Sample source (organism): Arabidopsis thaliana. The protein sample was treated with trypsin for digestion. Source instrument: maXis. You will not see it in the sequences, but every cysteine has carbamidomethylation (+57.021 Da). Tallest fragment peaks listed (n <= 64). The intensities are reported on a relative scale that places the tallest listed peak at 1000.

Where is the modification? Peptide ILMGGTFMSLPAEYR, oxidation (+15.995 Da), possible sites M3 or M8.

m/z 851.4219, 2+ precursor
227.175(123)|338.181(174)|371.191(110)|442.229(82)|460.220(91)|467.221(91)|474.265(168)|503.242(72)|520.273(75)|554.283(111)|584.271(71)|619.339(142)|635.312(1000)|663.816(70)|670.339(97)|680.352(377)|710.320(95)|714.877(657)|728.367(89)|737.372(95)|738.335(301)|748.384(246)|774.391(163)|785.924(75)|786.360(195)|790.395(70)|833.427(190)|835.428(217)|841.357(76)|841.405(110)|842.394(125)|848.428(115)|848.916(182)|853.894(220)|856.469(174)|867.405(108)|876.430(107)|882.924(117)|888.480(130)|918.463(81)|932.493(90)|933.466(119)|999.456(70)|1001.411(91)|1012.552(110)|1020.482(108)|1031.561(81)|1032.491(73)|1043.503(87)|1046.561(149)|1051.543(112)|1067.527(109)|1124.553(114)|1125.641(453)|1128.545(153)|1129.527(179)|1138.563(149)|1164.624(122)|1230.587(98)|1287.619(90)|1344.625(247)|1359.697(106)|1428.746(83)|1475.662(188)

The ion evidence from y9 at 1129.527, y10 at 1230.587 and y12 at 1344.625 matches a modified M8 and not a modification on M3. M8 bears the modification, and the peptide is ILMGGTFM[Oxidation]SLPAEYR.

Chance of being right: 99%
Marked peaks:
227.175: b2
338.181: y2
467.221: y3
635.312: y5
663.816: y12-H2O^2
738.335: y13^2
786.360: y14-NH3^2
835.428: y7
867.405: b8
918.463: y8-CH4SO
1067.527: b10
1129.527: y9
1230.587: y10
1344.625: y12
1475.662: y13